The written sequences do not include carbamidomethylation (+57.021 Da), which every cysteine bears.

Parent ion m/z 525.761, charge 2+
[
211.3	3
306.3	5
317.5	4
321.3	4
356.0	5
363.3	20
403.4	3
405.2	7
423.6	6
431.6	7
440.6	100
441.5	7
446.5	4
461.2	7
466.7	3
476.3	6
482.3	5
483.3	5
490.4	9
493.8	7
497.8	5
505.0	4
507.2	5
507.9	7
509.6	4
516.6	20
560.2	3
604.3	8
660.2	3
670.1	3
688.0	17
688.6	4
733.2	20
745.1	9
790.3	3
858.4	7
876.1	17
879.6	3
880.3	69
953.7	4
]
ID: AVM(ox)EQLGMR (confidence 99%)
Chemical formula: C42H75N13O14S2 | Monoisotopic mass: 1049.4998 Da | Backbone bonds with an ion: 8 of 8 | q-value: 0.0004 | Protein match: Threonine--tRNA ligase (thrS, A0A2T5IQX5) | Organism: Trichococcus patagoniensis | Observed mass: 1049.507 Da
Identified fragments: 440.6 y7²⁺ | 880.3 y7 | 516.6 prec-H2O²⁺ | 363.3 y3 | 733.2 y6 | 876.1 b8 | 688.0 b6 | 745.1 b7 | 490.4 y8²⁺ | 604.3 y5 | 858.4 b8-H2O | 476.3 y4 | 660.2 a6

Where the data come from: The sample analysed here came from Trichococcus patagoniensis. Recorded for this sample: strain: DSM 18806T; material: cells; treatment: growth at 0 °C; extract: French press lysate, in-gel tryptic digest; fraction: gel slice b. The protease used was trypsin. Acquisition: CID on LTQ Orbitrap. Fragments were measured at unit resolution, so match them within 0.5 m/z.